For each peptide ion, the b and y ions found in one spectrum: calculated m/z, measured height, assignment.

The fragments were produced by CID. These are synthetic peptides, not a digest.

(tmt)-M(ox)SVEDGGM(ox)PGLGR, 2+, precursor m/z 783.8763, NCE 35
345.224/2 [y3], 377.206/5 [b1], 464.238/3 [b2], 499.299/18 [y5], 563.306/5 [b3]
646.334/3 [y6], 692.349/11 [b4], 703.356/2 [y7], 760.377/100 [y8], 807.376/85 [b5]
864.397/1 [b6], 875.404/13 [y9], 921.419/3 [b7], 1004.447/21 [y10], 1068.454/15 [b8]
1103.515/4 [y11], 1190.547/10 [y12], 1335.612/2 [b11], 1392.634/2 [b12]

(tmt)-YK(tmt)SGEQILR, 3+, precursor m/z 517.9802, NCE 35
175.119/14 [y1], 375.749/7 [b2 2+], 393.234/3 [b1], 401.287/2 [y3], 419.265/5 [b3 2+]
447.776/10 [b4 2+], 529.346/12 [y4], 576.327/78 [b6 2+], 580.353/9 [y8 2+], 632.869/100 [b7 2+]
689.411/66 [b8 2+], 715.410/5 [y6], 802.442/7 [y7]

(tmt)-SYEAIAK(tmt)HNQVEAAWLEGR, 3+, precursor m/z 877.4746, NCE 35
317.202/2 [b1], 361.183/1 [y3], 474.267/100 [y4], 480.266/2 [b2], 579.799/1 [y10 2+]
609.308/8 [b3], 611.366/14 [b7 2+], 660.346/6 [y5], 679.895/8 [b8 2+], 680.345/15 [b4]
705.350/7 [y12 2+], 731.383/8 [y6], 736.917/20 [b9 2+], 793.429/14 [b5], 800.946/13 [b10 2+]
802.421/23 [y7], 850.480/32 [b11 2+], 864.466/8 [b6], 883.979/2 [y13 2+], 915.002/8 [b12 2+]
919.497/11 [y14 2+], 931.463/8 [y8], 950.520/12 [b13 2+], 976.039/6 [y15 2+], 986.039/15 [b14 2+]
1011.558/12 [y16 2+], 1030.532/8 [y9], 1076.079/6 [y17 2+], 1079.078/44 [b15 2+], 1135.620/5 [b16 2+]
1157.611/8 [y18 2+], 1158.590/7 [y10], 1200.142/5 [b17 2+], 1221.724/6 [b7], 1228.652/8 [b18 2+]
1272.633/6 [y11], 1409.692/5 [y12], 1600.885/7 [b10]

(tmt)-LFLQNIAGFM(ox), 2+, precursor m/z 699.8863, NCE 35
313.122/18 [y2], 343.254/9 [b1], 370.143/39 [y3], 441.180/60 [y4], 490.323/8 [b2]
554.264/12 [y5], 603.407/16 [b3], 668.307/61 [y6], 731.465/19 [b4], 796.366/6 [y7]
845.508/19 [b5], 909.450/6 [y8], 958.592/100 [b6], 1029.629/94 [b7], 1056.518/11 [y9]
1086.651/50 [b8], 1233.719/48 [b9]

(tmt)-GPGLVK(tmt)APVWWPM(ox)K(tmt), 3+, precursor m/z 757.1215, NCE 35
287.192/3 [b1], 310.686/4 [y3 2+], 376.276/10 [y1], 403.725/2 [y4 2+], 441.266/1 [b3]
505.842/25 [b6 2+], 523.311/2 [y2], 541.360/34 [b7 2+], 554.350/4 [b4], 589.887/8 [b8 2+]
594.826/2 [y7 2+], 620.364/47 [y3], 630.344/1 [y8 2+], 639.421/83 [b9 2+], 653.418/6 [b5]
732.461/79 [b10 2+], 806.443/14 [y4], 808.973/4 [y9 2+], 825.500/100 [b11 2+], 858.507/5 [y10 2+]
874.027/1 [b12 2+], 915.049/2 [y11 2+], 947.544/3 [b13 2+], 992.086/6 [y13 2+], 992.523/20 [y5]
1010.676/3 [b6], 1081.713/6 [b7], 1188.644/9 [y7], 1259.681/3 [y8], 1277.835/3 [b9]
1463.914/3 [b10], 1649.993/1 [b11]

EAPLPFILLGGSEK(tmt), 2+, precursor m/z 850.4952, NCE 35
298.140/2 [b3], 376.276/27 [y1], 411.224/5 [b4], 466.784/1 [y7 2+], 505.318/11 [y2]
508.277/1 [b5], 523.326/4 [y8 2+], 592.350/11 [y3], 596.861/1 [y9 2+], 645.387/48 [y10 2+]
649.372/26 [y4], 655.345/11 [b6], 706.393/90 [y5], 750.455/100 [y12 2+], 768.429/18 [b7]
819.477/54 [y6], 881.513/11 [b8], 932.561/60 [y7], 994.597/27 [b9], 1045.646/20 [y8]
1051.619/13 [b10], 1108.640/3 [b11], 1192.714/4 [y9], 1195.672/9 [b12], 1289.767/32 [y10]
1324.715/7 [b13], 1499.903/1 [y12]

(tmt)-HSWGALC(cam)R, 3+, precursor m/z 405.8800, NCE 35
175.119/2 [y1], 184.118/1 [b1 2+], 224.620/3 [y3 2+], 227.634/4 [b2 2+], 260.139/2 [y4 2+]
288.650/2 [y5 2+], 320.674/40 [b3 2+], 335.150/11 [y2], 349.185/14 [b4 2+], 367.229/26 [b1]
381.689/7 [y6 2+], 384.703/14 [b5 2+], 425.205/3 [y7 2+], 441.245/3 [b6 2+], 448.234/22 [y3]
454.261/21 [b2], 519.271/15 [y4], 521.260/2 [b7 2+], 576.292/100 [y5], 640.340/2 [b3]
697.362/3 [b4], 762.372/2 [y6], 768.399/2 [b5]